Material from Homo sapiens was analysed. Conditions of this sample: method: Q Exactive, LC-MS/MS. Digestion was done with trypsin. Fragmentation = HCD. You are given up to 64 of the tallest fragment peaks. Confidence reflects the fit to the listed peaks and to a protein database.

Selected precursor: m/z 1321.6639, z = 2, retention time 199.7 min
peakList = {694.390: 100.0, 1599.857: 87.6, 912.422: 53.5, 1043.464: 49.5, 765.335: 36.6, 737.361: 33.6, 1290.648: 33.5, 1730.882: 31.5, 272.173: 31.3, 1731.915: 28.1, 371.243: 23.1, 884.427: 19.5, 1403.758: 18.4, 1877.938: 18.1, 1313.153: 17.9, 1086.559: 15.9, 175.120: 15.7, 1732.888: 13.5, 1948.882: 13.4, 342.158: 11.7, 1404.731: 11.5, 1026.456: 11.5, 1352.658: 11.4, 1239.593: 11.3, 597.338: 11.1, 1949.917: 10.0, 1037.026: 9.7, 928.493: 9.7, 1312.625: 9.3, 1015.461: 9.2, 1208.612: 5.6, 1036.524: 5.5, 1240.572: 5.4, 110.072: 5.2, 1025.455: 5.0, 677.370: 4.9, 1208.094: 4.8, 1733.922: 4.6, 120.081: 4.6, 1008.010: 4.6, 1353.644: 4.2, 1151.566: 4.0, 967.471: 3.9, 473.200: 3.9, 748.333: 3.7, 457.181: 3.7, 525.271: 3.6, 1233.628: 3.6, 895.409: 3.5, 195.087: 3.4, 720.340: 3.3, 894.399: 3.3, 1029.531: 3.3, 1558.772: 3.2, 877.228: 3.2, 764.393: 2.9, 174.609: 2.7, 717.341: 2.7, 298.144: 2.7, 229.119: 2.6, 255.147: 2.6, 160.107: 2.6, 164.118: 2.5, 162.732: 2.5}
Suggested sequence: VELNDGHFMPVLGFGTYAPPEVPR
Chance of being right: 99%
Mods: none | Backbone bonds with an ion: 16 of 23 | Protein: Aldo-keto reductase family 1 member C4 (AKR1C4, P17516) | Location: 8-31 | Organism: Homo sapiens | Order not fixed by the main ion series: V1-E2, L3-D5, H7-F8, P10-V11, Y17-A18, P20-E21
What each peak is:
  694.390 y6
  1599.857 y15
  912.422 b8
  1043.464 b9
  1290.648 y12
  1730.882 y16
  272.173 y2
  371.243 y3
  884.427 a8
  1313.153 p-17(2+)
  1086.559 y10
  175.120 y1
  342.158 internal-GHF
  1352.658 b12
  1239.593 b11
  597.338 y5
  1037.026 y19(2+) 13C
  928.493 y8
  1036.524 y19(2+)
  110.072 immonium H
  1025.455 b9-18
  677.370 y6-17
  120.081 immonium F
  1008.010 y18(2+)
  473.200 internal-GHFM
  748.333 b7-17
  457.181 internal-DGHF
  1233.628 y11
  895.409 b8-17
  195.087 internal-GH
  894.399 b8-18
  1029.531 y9
  229.119 b2
  255.147 y2-17